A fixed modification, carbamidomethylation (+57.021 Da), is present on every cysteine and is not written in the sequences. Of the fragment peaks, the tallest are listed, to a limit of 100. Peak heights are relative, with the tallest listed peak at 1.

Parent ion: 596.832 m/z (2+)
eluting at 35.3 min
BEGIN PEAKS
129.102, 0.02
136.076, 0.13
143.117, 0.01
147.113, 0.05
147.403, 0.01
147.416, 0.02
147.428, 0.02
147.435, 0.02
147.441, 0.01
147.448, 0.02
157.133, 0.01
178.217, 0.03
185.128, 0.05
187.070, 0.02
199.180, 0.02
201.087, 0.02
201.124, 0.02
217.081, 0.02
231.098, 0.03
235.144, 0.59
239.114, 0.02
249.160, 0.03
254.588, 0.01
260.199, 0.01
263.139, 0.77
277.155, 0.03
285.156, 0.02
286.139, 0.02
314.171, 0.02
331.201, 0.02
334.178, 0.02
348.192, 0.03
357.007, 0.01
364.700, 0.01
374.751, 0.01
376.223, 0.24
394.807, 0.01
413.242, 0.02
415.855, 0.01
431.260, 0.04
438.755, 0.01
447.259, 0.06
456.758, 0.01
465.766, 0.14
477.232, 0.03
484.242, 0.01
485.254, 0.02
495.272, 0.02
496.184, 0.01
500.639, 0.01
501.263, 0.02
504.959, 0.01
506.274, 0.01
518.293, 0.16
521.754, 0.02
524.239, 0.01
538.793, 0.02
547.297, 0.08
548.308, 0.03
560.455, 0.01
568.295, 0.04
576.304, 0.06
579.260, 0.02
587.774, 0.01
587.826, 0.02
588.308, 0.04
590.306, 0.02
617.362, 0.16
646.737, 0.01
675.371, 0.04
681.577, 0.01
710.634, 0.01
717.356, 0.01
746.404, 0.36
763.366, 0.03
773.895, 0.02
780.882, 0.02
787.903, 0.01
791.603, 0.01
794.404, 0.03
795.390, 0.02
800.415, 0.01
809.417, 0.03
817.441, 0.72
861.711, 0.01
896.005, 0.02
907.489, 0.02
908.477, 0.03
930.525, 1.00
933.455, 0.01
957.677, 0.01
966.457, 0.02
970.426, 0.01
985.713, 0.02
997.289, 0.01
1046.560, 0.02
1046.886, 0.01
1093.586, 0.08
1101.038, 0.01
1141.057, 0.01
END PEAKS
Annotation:
- 129.102: y1-H2O
- 136.076: Y immonium
- 147.113: y1
- 157.133: int. LA-CO
- 185.128: int. LA
- 201.087: int. AE
- 235.144: a2
- 249.160: int. YL-CO
- 260.199: y2
- 263.139: b2
- 277.155: int. YL
- 285.156: int. NGL
- 314.171: int. LAE
- 348.192: int. YLA
- 364.700: y7-H2O 2+
- 376.223: b3
- 413.242: int. LAEV
- 431.260: y4
- 447.259: b4
- 456.758: y9-H2O 2+
- 465.766: y9 2+
- 477.232: int. YLAE
- 501.263: y5-NH3
- 518.293: y5
- 547.297: y10 2+
- 548.308: a5
- 576.304: b5
- 587.826: parent-H2O 2+
- 617.362: y6
- 675.371: b6
- 746.404: y7
- 800.415: y8-NH3
- 817.441: y8
- 930.525: y9
- 1046.560: b10
- 1093.586: y10
Rank 1: VYLAEVSNGLK
Posterior probability: 99%
Runners-up: none
Chemical formula: C54H89N13O17; Calculated mass: 1191.6499 Da; Intensity explained: 82%; Bonds covered: 9 of 10; Neutral mass: 1191.649 Da

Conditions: Spectra were acquired by HCD fragmentation. The sample consists of synthetic peptides.